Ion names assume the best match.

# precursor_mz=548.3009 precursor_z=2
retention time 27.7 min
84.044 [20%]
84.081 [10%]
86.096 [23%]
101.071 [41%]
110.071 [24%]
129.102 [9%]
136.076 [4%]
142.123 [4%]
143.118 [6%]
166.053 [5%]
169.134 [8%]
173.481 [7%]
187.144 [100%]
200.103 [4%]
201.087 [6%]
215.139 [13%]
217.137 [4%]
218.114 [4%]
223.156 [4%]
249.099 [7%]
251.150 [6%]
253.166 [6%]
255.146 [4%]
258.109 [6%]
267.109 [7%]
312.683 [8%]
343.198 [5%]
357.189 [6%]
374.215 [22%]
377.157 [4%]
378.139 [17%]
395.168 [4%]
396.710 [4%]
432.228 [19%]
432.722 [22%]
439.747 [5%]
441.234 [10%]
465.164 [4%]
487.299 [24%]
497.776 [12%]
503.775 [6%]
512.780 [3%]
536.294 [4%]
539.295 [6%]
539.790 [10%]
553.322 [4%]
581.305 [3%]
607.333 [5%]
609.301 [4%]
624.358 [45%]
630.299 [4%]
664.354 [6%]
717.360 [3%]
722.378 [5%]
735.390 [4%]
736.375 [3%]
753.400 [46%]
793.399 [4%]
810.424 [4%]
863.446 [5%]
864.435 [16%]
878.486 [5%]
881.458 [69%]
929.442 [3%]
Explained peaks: y2+ +QA at 218.114, y3+ +R at 374.215, y4+ +L at 487.299, y5+ +H at 624.358, y5++ at 312.683, y6+ +E at 753.400, y7+ +Q at 881.458, y7++ at 441.234, y8++ +L at 497.776, b2+ +TL at 215.139, b3+ +Q at 343.198, b5+ +EH at 609.301, b6+ +L at 722.378, b7+ +R at 878.486, b7++ at 439.747, b8++ +Q at 503.775, y2-H2O+ at 200.103, y2-NH3+ at 201.087, y3-NH3+ at 357.189, y5-NH3+ at 607.333, y6-H2O+ at 735.390, y6-NH3+ at 736.375, y7-H2O+ at 863.446, y7-NH3+ at 864.435, y7-H2O++ at 432.228, y7-NH3++ at 432.722, a2+ at 187.144, a5+ at 581.305, prec-H2O++ at 539.295, prec-NH3++ at 539.790, internal HL-CO at 223.156, internal EH-H2O at 249.099, internal HL at 251.150, internal QE at 258.109, internal EH at 267.109, internal QEH-H2O at 377.157, internal QEH at 395.168, internal EHLR at 536.294, imm E-H2O at 84.044, imm L/I at 86.096, imm Q at 101.071, imm H at 110.071
Call: TLQEHLRQA [0.99]
Modifications: none
Error: +3.6 ppm
Matched intensity: 84%
Bond coverage: 8 of 8
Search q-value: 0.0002
Precursor neutral mass: 1094.587 Da

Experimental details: Species: Homo sapiens. Sample details: run type: fraction series; strain: SK-N-MC expressing HLA-A*02:01; material: cells; health: Ewing sarcoma; treatment: interferon gamma; dose: 100 IU/mL; time: 24 h; extract: HLA class I peptides (bb7.2 immunoprecipitation); fraction: 2. There was no protease digestion in this experiment. Mass spectrometer: Orbitrap Fusion. Fragmentation method: HCD.